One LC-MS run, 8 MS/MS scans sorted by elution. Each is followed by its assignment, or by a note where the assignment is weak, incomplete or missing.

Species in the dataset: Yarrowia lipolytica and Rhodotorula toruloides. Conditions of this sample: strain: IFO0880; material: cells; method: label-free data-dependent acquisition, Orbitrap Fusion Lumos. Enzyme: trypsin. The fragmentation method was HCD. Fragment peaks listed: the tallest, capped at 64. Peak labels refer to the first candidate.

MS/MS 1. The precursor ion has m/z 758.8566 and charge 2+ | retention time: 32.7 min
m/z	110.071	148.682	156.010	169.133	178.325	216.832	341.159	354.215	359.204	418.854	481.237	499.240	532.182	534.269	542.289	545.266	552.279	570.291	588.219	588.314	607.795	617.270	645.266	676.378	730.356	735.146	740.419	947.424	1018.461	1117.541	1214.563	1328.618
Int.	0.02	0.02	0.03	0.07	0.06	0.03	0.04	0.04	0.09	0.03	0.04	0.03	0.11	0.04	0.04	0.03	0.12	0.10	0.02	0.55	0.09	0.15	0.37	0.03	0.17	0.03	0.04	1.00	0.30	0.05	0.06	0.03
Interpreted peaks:
mz,ion
359.204,y3
481.237,b6-H2O
542.289,a7
545.266,y5
552.279,b7-H2O
570.291,b7
607.795,y12^2
947.424,y9
1018.461,y10
1117.541,y11
1328.618,y14
Peptide matches:
1) TSGGPVAPSSMGEPSR (confidence 90%)
Calculated monoisotopic mass: 1515.6988 Da; Intensity explained: 50%; Species: Rhodotorula toruloides; Order not shown by the fragments: T1-S2, P8-M11, G12-E13, P14-R16

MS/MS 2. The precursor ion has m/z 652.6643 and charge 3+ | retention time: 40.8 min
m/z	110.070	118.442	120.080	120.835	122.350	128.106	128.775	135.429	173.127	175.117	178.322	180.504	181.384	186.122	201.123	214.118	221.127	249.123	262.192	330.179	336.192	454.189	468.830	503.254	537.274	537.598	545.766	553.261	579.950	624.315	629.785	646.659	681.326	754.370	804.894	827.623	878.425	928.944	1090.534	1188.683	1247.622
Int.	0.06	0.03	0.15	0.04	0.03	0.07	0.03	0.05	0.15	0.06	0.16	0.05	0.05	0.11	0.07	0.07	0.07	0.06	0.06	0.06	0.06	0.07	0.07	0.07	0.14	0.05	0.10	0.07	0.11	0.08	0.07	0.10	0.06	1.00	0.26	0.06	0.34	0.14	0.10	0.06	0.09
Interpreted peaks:
mz,ion
110.070,imm H
120.080,imm F
173.127,a2
201.123,b2
221.127,TF-CO internal
249.123,TF internal
330.179,b3-H2O
624.315,y11^2
646.659,p-H2O^3
754.370,y13^2
804.894,y14^2
878.425,y15^2
928.944,y16^2
1247.622,y11
Peptide matches:
1) VTFTPYSSASMHHHILK (confidence 90%)
Calculated monoisotopic mass: 1954.9724 Da; Intensity explained: 58%; Order not shown by the fragments: P5-Y6, S7-K17

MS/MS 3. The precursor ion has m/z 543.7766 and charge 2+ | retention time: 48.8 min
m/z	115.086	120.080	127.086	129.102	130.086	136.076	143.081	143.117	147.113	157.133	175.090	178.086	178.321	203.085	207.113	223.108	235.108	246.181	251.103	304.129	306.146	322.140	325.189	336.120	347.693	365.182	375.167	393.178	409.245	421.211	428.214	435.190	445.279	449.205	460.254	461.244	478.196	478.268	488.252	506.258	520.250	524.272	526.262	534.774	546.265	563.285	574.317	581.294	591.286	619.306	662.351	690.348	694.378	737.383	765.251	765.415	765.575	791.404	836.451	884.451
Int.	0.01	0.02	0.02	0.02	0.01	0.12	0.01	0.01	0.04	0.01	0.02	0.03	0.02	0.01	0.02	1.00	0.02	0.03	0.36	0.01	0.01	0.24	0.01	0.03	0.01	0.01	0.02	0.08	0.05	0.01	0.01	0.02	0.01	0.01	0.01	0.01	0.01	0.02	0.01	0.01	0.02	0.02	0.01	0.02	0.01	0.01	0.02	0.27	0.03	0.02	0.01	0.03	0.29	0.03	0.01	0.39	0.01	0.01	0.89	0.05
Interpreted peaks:
mz,ion
115.086,AA-CO internal
129.102,y1-H2O
130.086,y1-NH3
136.076,imm Y
143.081,AA internal
147.113,y1
207.113,YA-CO internal
223.108,a2
235.108,YA internal
246.181,y2
251.103,b2
304.129,b3-H2O
306.146,YAA internal
322.140,b3
336.120,GDY internal
347.693,y6^2
365.182,a4
375.167,b4-H2O
393.178,b4
409.245,y3
435.190,GDYV internal
449.205,LGDY internal
478.268,a5
488.252,b5-H2O
506.258,b5
524.272,y4
534.774,p-H2O^2
563.285,b6
581.294,y5
694.378,y6
765.415,y7
836.451,y8
Peptide matches:
1) SYAALGDYVK (confidence 99%)
Calculated monoisotopic mass: 1085.5393 Da; Intensity explained: 89%; Order not shown by the fragments: S1-Y2
Likely also present: AMFYEGQLK/2 at m/z 543.77, with b2 203.085, y4 445.279, y5 574.317, y6 737.383, y7 884.451

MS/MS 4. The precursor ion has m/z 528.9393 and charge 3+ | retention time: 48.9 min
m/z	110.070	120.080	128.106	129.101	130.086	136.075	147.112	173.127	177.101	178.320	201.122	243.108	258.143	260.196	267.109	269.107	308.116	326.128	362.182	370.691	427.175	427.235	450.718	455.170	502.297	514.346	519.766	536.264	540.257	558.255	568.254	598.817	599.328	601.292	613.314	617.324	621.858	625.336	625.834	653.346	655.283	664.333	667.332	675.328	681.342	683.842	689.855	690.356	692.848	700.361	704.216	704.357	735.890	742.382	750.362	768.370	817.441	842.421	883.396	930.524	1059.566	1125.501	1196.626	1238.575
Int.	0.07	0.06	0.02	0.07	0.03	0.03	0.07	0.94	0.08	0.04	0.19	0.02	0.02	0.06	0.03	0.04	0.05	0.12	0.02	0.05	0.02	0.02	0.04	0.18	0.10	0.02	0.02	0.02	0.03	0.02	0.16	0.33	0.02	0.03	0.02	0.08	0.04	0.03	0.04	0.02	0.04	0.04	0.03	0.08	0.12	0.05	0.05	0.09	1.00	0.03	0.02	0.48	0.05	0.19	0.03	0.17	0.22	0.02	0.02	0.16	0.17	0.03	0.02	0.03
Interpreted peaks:
mz,ion
110.070,imm H
129.101,y1-H2O
130.086,y1-NH3
147.112,y1
173.127,a2
201.122,b2
243.108,NQ internal
258.143,b3
260.196,y2
267.109,HE internal
269.107,MH internal
326.128,GMH internal
455.170,GMHE internal
502.297,y4
598.817,y10^2
617.324,y5
655.283,b6
664.333,y11^2
683.842,y12-H2O^2
692.848,y12^2
704.357,y6
742.382,y13^2
750.362,b7-H2O
768.370,b7
817.441,y7
930.524,y8
1059.566,y9
1196.626,y10
Peptide matches:
1) TVGMHELISDNQLK (confidence 99%)
Calculated monoisotopic mass: 1583.7977 Da; Intensity explained: 77%; Order not shown by the fragments: N11-Q12

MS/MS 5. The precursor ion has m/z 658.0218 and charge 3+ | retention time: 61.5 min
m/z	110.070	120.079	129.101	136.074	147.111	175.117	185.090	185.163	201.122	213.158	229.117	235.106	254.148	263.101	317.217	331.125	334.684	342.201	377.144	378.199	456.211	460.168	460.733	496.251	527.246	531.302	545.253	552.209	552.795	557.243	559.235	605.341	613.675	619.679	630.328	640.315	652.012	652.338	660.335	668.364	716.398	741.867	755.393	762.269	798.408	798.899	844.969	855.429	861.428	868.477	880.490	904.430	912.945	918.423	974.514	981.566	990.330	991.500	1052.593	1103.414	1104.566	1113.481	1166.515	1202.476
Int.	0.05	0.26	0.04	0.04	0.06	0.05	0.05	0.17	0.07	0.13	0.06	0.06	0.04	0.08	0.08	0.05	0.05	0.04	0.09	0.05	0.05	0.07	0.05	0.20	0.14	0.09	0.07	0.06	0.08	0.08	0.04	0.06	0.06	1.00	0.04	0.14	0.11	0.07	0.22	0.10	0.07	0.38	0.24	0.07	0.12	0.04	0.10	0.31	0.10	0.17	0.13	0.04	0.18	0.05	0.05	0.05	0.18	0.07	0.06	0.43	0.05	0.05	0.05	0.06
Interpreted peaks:
mz,ion
110.070,imm H
175.117,y1
185.090,a2
334.684,y5^2
378.199,y6^2
460.733,b9^2
496.251,b10^2
531.302,y4
552.795,b11^2
619.679,y17^3
652.012,p-H2O^3
652.338,p-NH3^3
668.364,y5
716.398,y13^2
755.393,y6
844.969,y15^2
868.477,y7
880.490,y16^2
981.566,y8
991.500,b10
1052.593,y9
1104.566,b11
Peptide matches:
1) DPATRPGPQALLSHGWIR (confidence 99%)
Calculated monoisotopic mass: 1971.0439 Da; Intensity explained: 39%; Order not shown by the fragments: T4-R5, P6-Q9, G15-I17

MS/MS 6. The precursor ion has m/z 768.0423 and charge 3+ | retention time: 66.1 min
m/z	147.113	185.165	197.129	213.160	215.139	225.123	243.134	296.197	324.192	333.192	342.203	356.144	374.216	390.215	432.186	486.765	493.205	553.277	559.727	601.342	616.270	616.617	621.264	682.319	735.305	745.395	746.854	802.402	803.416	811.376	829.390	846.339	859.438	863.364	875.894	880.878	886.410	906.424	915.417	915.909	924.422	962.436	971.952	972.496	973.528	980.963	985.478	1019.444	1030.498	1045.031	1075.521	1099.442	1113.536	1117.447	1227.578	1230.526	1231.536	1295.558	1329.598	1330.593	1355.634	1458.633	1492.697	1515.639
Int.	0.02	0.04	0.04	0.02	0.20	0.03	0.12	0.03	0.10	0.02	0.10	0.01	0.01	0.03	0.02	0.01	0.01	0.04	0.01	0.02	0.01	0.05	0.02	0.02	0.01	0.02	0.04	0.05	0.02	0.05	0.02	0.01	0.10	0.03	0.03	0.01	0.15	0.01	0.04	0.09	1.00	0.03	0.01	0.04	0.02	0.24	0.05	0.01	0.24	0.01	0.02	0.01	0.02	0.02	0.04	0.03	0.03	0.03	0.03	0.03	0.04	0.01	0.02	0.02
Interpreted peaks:
mz,ion
147.113,y1
185.165,IV-CO internal
213.160,IV internal
215.139,a2
225.123,b2-H2O
243.134,b2
324.192,b3-H2O
333.192,y2
342.203,b3
356.144,PEE internal
390.215,y3
493.205,PEEH internal
553.277,y4
621.264,PEEHQ internal
682.319,y5
735.305,PEEHQN internal
746.854,y12^2
811.376,y13^2
829.390,y6
875.894,y14^2
886.410,y7
915.417,y15-H2O^2
915.909,y15-NH3^2
924.422,y15^2
971.952,y16-H2O^2
980.963,y16^2
985.478,y8
1030.498,y17^2
1113.536,y9
1227.578,y10
1355.634,y11
1492.697,y12
Peptide matches:
1) EIVLPEEHQNQVGFEYGWK (confidence 99%)
Calculated monoisotopic mass: 2301.1066 Da; Intensity explained: 78%; Order not shown by the fragments: E1-I2

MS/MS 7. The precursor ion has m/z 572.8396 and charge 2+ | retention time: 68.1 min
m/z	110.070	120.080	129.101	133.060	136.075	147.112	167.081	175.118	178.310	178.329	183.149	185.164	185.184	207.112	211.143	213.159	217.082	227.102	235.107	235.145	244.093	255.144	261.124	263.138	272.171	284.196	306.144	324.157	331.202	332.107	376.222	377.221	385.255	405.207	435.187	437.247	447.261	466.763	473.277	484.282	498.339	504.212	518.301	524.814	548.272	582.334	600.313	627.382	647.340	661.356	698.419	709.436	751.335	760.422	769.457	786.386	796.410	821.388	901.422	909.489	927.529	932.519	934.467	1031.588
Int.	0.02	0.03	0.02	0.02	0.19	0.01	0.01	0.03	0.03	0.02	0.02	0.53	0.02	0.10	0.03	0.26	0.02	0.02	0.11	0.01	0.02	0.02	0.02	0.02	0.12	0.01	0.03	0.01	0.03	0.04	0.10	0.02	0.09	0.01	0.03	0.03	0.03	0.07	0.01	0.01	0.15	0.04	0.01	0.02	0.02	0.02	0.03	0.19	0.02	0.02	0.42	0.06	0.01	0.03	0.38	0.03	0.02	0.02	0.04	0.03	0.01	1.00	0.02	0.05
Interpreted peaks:
mz,ion
136.075,imm Y
175.118,y1
183.149,LP-CO internal
185.164,a2
207.112,YA-CO internal
211.143,LP internal
213.159,b2
235.107,YA internal
235.145,VY-CO internal
255.144,y2-NH3
263.138,VY internal
272.171,y2
306.144,YAA internal
376.222,b3
385.255,y3
435.187,YAAE internal
447.261,b4
466.763,y8^2
498.339,y4
518.301,b5
627.382,y5
647.340,b6
698.419,y6
760.422,b7
769.457,y7
932.519,y8
1031.588,y9
Peptide matches:
1) LVYAAELLPR (confidence 99%)
Calculated monoisotopic mass: 1143.6652 Da; Intensity explained: 83%; Order not shown by the fragments: none

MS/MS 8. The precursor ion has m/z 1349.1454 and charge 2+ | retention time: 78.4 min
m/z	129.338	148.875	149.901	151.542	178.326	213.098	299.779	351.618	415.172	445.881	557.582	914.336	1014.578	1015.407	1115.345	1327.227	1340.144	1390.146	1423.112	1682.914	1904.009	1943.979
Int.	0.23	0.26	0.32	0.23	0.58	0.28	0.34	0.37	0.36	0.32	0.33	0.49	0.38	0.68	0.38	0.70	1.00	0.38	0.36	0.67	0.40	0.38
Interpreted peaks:
mz,ion
914.336,b7
1014.578,y9
1015.407,b8
1340.144,p-H2O^2
1682.914,y16
Peptide matches:
1) NEC[Nethylmaleimide]AAHYTPNAGDTIVLQAEDVLK (confidence 60%)